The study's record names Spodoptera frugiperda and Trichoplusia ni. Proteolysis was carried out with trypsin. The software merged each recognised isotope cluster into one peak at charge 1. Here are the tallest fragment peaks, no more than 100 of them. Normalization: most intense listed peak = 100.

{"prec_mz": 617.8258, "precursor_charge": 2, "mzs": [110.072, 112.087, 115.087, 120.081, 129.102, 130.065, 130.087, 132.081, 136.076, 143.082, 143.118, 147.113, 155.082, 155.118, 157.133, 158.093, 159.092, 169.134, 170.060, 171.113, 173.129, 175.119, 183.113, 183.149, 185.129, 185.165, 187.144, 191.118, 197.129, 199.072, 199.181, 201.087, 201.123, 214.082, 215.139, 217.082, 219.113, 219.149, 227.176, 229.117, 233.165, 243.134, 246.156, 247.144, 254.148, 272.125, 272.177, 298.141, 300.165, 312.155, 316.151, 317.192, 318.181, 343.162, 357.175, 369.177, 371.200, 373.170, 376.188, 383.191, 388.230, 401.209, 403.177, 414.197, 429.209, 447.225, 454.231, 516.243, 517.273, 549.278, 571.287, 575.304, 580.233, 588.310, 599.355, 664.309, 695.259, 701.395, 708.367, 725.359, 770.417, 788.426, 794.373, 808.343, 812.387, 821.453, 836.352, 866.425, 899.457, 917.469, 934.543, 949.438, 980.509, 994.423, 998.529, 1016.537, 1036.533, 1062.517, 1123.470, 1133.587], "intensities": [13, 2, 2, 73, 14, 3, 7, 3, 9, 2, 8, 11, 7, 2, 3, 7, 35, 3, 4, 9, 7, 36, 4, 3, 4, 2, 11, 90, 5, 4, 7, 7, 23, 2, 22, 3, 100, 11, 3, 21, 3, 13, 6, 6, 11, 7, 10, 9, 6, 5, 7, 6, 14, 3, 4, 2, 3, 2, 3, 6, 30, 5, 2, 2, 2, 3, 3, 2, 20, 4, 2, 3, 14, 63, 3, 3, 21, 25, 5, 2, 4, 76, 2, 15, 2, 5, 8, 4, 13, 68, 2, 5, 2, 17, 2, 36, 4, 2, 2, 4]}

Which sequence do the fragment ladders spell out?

Precursor m/z = 617.8258, charge = 2+, neutral mass = 1233.637 Da.

y ladder, starting at 19.018 for water plus a proton, read from the C-terminus:
y1 175.119: +156.101 = R
y2 246.156: +71.037 = A
y3 317.192: +71.036 = A
y4 388.230: +71.038 = A
y5 517.273: +129.043 = E
y6 588.310: +71.037 = A
y7 701.395: +113.085 = L/I
y8 788.426: +87.031 = S
y9 917.469: +129.043 = E
y10 1016.537: +99.068 = V
What remains between the final y ion and the whole peptide (MH+)? 218.11 = maybe A + F; order not shown

b series, reading in from the N-terminus, initial value a proton (1.007):
b2 219.113: +218.106 = maybe A + F; order not shown
b3 318.181: +99.068 = V
b4 447.225: +129.044 = E

Reading, N- to C-terminus: [218.106 Da]VESLAEAAAR (unresolved stretches are given as masses). Mass does not tell L from I, so L stands for either.

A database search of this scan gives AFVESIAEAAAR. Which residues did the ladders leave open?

AF accounts for the 218.106 gap (calc. 218.106).
Its calculated mass is 1233.635 Da, and the precursor gives 1233.637.

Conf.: high
Assignments: 175.119 (y1); 246.156 (y2); 317.192 (y3); 388.230 (y4); 517.273 (y5); 588.310 (y6); 701.395 (y7); 788.426 (y8); 917.469 (y9); 1016.537 (y10); 219.113 (b2); 318.181 (b3); 447.225 (b4); 158.093 (y1-NH3); 371.200 (y4-NH3); 571.287 (y6-NH3); 770.417 (y8-H2O); 899.457 (y9-H2O); 998.529 (y10-H2O); 429.209 (b4-H2O); 516.243 (b5-H2O); 191.118 (a2); 115.087 (internal-AA-CO); 143.082 (internal-AA); 157.133 (internal-IA-CO); 173.129 (internal-SI-CO); 183.113 (internal-SI-H2O); 185.129 (internal-IA); 199.072 (internal-ES-H2O); 201.087 (internal-AE); 201.123 (internal-SI); 217.082 (internal-ES); 219.149 (internal-FV-CO); 229.117 (internal-VE); 247.144 (internal-FV); 272.125 (internal-AEA); 298.141 (internal-VES-H2O); 316.151 (internal-VES); 343.162 (internal-AEAA); 376.188 (internal-FVE); 112.087 (imm R-NH3); 120.081 (imm F)